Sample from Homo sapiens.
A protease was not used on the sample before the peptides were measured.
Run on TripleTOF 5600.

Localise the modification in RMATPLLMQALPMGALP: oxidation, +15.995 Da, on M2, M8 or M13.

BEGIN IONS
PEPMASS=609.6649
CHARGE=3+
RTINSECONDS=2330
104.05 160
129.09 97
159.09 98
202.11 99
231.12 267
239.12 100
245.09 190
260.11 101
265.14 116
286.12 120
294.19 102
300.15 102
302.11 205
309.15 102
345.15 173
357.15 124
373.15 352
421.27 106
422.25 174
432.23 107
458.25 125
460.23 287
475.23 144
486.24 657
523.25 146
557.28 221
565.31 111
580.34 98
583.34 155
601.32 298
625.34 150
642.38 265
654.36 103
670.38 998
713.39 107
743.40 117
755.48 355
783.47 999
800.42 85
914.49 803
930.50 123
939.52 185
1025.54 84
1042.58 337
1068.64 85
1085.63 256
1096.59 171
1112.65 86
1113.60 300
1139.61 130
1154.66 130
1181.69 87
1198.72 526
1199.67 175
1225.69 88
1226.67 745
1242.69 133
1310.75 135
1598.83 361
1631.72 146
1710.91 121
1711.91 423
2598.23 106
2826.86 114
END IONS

The modification lies on M13, hence RMATPLLMQALPM(+15.99)GALP. b8 at 914.49, b9 at 1042.58 and b11 at 1226.67 will fit M13 but will not fit M8. A modification at M13 accounts for b7 at 783.47, b8 at 914.49 and b11 at 1226.67, whereas one at M2 does not.

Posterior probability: 99%
Marked peaks:
- 104.05: imm M
- 245.09: internal PM(+15.99)
- 260.11: internal MQ
- 302.11: internal PM(+15.99)G
- 373.15: internal PM(+15.99)GA
- 460.23: b4
- 486.24: internal PM(+15.99)GAL
- 557.28: b5
- 583.34: internal PLLMQ
- 601.32: y6
- 642.38: a6
- 654.36: internal PLLMQA
- 670.38: b6
- 783.47: b7
- 914.49: b8
- 1025.54: b9-NH3
- 1042.58: b9
- 1096.59: b10-NH3
- 1113.60: b10
- 1226.67: b11
- 1598.83: b15
- 1711.91: b16